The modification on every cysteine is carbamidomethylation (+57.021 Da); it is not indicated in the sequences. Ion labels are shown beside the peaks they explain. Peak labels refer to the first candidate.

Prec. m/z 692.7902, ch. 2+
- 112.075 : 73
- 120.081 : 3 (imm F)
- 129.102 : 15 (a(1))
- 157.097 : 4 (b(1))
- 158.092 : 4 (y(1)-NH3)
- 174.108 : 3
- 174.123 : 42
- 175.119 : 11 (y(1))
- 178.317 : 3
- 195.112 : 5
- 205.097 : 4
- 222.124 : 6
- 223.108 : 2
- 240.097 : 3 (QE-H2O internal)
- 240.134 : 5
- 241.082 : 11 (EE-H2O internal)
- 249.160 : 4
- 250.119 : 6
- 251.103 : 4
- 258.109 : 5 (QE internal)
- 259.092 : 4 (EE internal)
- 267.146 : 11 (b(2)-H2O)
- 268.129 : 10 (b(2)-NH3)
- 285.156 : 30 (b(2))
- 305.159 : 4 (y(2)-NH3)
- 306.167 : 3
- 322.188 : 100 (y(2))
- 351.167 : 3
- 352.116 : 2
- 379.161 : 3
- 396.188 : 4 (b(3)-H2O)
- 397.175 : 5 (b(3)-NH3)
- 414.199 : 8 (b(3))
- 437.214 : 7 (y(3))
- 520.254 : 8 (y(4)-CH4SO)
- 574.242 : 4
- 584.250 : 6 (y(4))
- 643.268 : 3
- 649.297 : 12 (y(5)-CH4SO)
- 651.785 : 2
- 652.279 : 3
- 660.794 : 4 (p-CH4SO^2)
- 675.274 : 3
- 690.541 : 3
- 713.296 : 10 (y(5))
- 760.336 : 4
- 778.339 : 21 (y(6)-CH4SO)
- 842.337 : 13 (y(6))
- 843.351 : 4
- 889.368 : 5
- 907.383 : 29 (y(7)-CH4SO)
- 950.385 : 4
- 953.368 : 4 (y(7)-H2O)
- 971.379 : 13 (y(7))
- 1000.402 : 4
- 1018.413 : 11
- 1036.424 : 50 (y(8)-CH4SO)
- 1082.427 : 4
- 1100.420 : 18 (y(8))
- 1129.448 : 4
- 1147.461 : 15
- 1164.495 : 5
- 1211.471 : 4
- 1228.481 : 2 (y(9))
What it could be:
* [Formyl]-KQEEEEM[Oxidation]DFR | medium, 65%
* K[Formyl]QEEEEM[Oxidation]DFR | very low, 25%
Source protein: RAC-alpha serine/threonine-protein kinase (AKT1, P31749); Protein's organism: Homo sapiens

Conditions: The sample derives from Homo sapiens. The sample: strain: HEK293T; material: cells; genotype: HA-AKT1 overexpression; time: 48 h post transfection; extract: HA immunoprecipitation, AKT1 gel band. The protease used was trypsin. Note that the data were acquired on Orbitrap Fusion Lumos with HCD fragmentation.